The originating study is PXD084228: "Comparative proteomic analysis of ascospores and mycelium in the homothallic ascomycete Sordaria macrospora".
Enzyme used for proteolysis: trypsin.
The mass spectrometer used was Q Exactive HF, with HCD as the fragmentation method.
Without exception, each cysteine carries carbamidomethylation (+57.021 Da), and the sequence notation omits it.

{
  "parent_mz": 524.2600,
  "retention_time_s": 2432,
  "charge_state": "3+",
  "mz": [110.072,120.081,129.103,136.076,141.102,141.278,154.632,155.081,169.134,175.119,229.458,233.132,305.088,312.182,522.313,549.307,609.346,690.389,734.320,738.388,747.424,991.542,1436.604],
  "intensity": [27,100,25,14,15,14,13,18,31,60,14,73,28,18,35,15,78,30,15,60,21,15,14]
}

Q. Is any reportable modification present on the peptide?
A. Yes, the following: oxidation on M1.

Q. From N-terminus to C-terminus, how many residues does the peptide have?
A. 14 residues long.

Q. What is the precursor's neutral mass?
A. Mass (neutral) 1569.758 Da, computed as (m/z − 1.00728) × 3.

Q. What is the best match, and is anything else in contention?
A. M(+15.99)IDFGPGVESPLHR (high, 99%)

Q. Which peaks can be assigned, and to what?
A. [(110.072, "imm(H)"), (120.081, "imm(F)"), (155.081, "int. GP"), (175.119, "y1"), (233.132, "a2"), (312.182, "y2"), (522.313, "y4"), (609.346, "y5"), (734.320, "b7"), (738.388, "y6"), (991.542, "y9")]